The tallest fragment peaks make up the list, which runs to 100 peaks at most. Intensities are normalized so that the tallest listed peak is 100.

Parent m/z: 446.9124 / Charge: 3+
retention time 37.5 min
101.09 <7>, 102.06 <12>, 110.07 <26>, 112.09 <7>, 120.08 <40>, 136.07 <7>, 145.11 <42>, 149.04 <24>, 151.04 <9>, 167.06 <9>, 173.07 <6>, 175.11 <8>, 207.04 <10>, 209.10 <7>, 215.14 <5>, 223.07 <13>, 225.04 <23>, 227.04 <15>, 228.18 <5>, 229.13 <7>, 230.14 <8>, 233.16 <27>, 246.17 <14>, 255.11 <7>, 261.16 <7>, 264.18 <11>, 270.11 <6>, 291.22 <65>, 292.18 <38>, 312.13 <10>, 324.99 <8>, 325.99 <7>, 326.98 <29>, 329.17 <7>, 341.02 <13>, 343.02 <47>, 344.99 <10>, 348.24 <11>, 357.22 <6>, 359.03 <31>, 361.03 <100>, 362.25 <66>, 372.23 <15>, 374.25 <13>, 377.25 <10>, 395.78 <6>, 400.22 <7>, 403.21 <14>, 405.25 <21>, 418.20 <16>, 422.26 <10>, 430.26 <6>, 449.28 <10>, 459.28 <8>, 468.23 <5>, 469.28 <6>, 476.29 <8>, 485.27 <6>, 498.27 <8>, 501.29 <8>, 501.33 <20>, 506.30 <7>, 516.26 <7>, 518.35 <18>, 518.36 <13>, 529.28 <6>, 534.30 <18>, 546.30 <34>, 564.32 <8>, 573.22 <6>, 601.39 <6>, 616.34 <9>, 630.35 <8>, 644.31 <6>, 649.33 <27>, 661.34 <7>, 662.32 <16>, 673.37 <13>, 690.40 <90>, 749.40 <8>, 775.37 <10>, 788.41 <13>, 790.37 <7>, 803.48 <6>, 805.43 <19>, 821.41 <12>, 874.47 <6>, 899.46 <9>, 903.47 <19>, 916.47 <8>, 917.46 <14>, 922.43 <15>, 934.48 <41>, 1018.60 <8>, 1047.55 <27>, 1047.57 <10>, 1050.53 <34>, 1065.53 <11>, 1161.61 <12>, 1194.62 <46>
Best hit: (+144.10)-FIEDGDRAK(+144.10)
Probability correct: 99%
Next best: none close
Formula: C53[13C]6H95N15[15N]2O18; Monoisotopic mass: 1337.7183 Da; Share of listed intensity explained: 37%; Bonds covered: 7 of 8; Protein match: Translation initiation factor IF-3 (infC, A0A2W1K290); Residues: 105-113; Taxon: Acidithiobacillus ferrooxidans; Precursor neutral mass: 1337.715 Da; Order taken from the database: G5-D6
Fragment ions:
ion	m/z
Imm-E	102.06
Imm-F	120.08
cleaved tag	145.11
a1	264.18
y1	291.22
b1	292.18
y2	362.25
y6^2	403.21
y3-17	501.33
a3	506.30
y3	518.36
b3	534.30
b4	649.33
y5-17	673.37
y5	690.40
y6-17	788.41
y6	805.43
y7-18	916.47
y7-17	917.46
y7	934.48
y8	1047.55

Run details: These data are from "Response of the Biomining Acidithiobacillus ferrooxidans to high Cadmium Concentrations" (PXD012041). The sample was prepared from Acidithiobacillus ferrooxidans ATCC 53993. Experimental condition: strain: ATCC 53993; material: cells; itraq mix: control (114), adapted to 100 mM CdSO4 (115), 60 min shock in 75 mM CdSO4 (116). Protein cleavage by trypsin. For these measurements the instrument was TripleTOF 5600.